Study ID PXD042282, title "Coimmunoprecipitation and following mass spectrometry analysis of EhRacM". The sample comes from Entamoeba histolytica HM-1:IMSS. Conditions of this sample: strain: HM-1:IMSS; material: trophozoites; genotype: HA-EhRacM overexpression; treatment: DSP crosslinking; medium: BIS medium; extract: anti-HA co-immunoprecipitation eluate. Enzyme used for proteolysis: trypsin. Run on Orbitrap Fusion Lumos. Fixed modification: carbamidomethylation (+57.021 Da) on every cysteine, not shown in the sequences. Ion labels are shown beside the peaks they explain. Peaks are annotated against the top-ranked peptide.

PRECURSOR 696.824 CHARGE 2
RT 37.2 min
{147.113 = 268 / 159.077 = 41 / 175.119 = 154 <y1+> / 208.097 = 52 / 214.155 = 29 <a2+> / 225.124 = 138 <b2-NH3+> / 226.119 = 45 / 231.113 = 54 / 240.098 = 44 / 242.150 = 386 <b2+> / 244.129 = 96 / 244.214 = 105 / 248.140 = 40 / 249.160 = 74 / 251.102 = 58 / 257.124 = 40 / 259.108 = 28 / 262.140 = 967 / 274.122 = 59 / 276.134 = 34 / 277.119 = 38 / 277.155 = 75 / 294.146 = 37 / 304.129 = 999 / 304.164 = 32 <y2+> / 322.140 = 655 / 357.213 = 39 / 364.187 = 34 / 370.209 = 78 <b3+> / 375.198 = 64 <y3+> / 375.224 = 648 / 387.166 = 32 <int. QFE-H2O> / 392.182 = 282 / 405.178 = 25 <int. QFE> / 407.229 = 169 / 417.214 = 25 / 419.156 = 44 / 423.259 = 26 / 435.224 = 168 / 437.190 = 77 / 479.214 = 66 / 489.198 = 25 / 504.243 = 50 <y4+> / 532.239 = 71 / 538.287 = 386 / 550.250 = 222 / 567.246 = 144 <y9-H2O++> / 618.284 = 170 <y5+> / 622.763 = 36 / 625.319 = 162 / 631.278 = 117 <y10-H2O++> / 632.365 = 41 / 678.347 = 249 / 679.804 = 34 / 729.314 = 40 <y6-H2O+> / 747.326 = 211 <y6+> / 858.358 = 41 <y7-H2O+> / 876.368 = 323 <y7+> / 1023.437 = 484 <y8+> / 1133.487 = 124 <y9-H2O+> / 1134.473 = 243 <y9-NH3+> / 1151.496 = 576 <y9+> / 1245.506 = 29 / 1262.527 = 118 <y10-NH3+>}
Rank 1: LQQFEENEAER
Certainty: 0.99
Modified residues: none
Formula: C58H89N17O23
Matched intensity: 35%
Cleavages seen: 9 of 10
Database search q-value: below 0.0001
Source protein: Uncharacterized protein (EHI_015420, B1N399)
Position in protein: 619-629
Protein's organism: Entamoeba histolytica
Observed mass: 1391.633 Da